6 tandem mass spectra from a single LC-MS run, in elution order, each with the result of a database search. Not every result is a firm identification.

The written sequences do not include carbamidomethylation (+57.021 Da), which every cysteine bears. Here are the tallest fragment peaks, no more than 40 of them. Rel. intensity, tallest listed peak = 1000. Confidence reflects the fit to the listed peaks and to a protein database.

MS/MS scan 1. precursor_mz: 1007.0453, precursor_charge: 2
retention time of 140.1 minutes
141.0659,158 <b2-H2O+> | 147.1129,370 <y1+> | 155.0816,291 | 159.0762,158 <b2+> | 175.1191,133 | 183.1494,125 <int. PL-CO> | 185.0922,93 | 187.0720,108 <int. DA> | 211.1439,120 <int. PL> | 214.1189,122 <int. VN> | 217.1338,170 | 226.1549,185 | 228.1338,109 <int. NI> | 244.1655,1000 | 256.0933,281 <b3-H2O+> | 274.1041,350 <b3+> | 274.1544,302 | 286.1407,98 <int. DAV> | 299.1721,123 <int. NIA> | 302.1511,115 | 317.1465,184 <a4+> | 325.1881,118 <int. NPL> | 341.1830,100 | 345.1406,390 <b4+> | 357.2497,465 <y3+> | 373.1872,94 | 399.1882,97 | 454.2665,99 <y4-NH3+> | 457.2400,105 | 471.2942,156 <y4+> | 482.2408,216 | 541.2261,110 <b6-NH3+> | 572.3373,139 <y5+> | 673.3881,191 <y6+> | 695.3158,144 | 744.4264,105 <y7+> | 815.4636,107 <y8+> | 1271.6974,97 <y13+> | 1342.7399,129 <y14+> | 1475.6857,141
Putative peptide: GTDAVNIAAANSLAATTNPLK
Chance of being right: 99%
Formula: C85H145N25O31; Theoretical neutral mass: 2012.0538 Da; Backbone bonds with an ion: 12 of 20; Cleavage: one end was not made by the enzyme

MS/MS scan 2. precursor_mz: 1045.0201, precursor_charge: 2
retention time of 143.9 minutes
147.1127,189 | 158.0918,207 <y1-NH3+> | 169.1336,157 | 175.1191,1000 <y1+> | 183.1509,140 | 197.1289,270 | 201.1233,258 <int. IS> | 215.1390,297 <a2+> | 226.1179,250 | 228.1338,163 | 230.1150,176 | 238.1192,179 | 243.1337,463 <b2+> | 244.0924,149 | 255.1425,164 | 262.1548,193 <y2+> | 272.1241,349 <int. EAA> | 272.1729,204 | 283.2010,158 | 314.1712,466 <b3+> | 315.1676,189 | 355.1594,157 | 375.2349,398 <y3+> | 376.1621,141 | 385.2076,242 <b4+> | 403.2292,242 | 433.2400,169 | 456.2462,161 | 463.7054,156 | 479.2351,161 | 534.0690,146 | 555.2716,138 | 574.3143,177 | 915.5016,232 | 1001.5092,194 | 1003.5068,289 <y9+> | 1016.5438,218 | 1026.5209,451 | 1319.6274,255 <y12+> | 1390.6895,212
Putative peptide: LEAALEAAGMQAAEIEDISR via the M+1 peak
Chance of being right: 90%
Formula: C87H146N24O33S; Theoretical neutral mass: 2087.0205 Da; Backbone bonds with an ion: 8 of 19; Source protein: Uncharacterized protein (CHLRE_12g542700v5, A0A2K3D6S4)

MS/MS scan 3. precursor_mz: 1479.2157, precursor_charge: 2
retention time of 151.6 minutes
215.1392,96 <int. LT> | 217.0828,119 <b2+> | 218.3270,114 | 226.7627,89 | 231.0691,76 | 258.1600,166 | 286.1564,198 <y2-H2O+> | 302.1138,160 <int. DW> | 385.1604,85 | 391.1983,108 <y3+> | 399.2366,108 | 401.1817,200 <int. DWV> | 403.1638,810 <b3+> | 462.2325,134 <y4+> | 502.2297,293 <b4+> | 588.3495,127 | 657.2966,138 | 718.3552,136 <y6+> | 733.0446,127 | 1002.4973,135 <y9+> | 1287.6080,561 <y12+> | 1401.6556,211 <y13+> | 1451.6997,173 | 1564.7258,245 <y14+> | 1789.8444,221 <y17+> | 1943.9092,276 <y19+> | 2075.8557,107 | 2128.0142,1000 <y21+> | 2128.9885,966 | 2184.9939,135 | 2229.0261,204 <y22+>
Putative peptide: TDWVILTPSPGPGAYNPGMNAVQQASER via the M+1 peak
Chance of being right: 99%
Formula: C129H198N36O42S; Theoretical neutral mass: 2955.4185 Da; Backbone bonds with an ion: 14 of 27; Source protein: Uncharacterized protein (CHLRE_12g538050v5, A0A2K3D5A7)

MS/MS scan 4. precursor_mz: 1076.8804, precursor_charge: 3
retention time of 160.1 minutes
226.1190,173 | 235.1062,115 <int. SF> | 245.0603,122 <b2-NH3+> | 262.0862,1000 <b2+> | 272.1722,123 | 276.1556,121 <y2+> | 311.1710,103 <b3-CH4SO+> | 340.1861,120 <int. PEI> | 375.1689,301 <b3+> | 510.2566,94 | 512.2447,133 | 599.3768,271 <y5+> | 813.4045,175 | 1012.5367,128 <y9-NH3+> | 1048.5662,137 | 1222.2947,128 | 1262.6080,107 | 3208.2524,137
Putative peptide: NM(+15.99)LSSQGSFTETELGEVKFPEISTPILEK via the M+1 peak
Chance of being right: 60%

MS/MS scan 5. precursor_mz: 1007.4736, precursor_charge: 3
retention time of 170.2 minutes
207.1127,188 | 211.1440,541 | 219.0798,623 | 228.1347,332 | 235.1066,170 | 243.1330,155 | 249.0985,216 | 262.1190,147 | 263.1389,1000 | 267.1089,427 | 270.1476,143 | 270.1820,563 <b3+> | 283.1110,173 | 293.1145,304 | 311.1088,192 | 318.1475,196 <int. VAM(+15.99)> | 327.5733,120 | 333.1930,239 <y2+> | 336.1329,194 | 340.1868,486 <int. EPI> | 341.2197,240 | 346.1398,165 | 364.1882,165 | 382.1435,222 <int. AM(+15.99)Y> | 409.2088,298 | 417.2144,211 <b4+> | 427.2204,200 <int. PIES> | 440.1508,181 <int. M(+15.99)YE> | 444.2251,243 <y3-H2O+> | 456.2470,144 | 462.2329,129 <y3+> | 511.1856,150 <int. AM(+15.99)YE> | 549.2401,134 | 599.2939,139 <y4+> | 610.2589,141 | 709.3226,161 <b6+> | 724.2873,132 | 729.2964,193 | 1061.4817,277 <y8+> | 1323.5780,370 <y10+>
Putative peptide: VVAM(+15.99)YEPIESISFNVFDYGNQHEWK via the M+2 peak
Chance of being right: 65%
Competing matches: VVAM(+15.99)YEPIESISFN(+0.98)VFDYGNQHEWK via the M+1 peak (confidence 20%)
Deamidation and a 13C precursor both add about 1 Da.

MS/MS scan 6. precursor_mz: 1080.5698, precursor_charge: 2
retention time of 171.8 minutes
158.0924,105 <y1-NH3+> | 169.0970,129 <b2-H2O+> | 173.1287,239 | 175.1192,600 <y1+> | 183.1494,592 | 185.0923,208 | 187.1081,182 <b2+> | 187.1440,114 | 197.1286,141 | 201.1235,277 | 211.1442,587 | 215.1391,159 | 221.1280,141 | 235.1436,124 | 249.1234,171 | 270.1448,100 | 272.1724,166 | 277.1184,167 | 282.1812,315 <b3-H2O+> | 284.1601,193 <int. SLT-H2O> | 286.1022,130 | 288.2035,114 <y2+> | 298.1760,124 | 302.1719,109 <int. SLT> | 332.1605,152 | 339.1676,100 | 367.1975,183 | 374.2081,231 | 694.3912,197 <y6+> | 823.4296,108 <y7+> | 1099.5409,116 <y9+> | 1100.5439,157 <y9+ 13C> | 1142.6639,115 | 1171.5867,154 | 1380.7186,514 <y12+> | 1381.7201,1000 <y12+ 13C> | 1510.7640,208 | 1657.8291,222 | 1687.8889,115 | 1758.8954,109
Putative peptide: VSLTTFEPLAFEEGSYVLR via the M+2 peak
Chance of being right: 90%
Formula: C100H152N22O31; Theoretical neutral mass: 2157.0994 Da; Backbone bonds with an ion: 7 of 18; Source protein: VWFA domain-containing protein (CHLRE_08g364300v5, A0A2K3DGS4)

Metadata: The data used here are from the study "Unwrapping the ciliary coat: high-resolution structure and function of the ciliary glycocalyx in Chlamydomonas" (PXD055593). The sample was obtained from Chlamydomonas reinhardtii. Recorded for this sample: strain: M32; genotype: wild type; material: isolated cilia. Protease: trypsin. Measured on Q Exactive HF (HCD).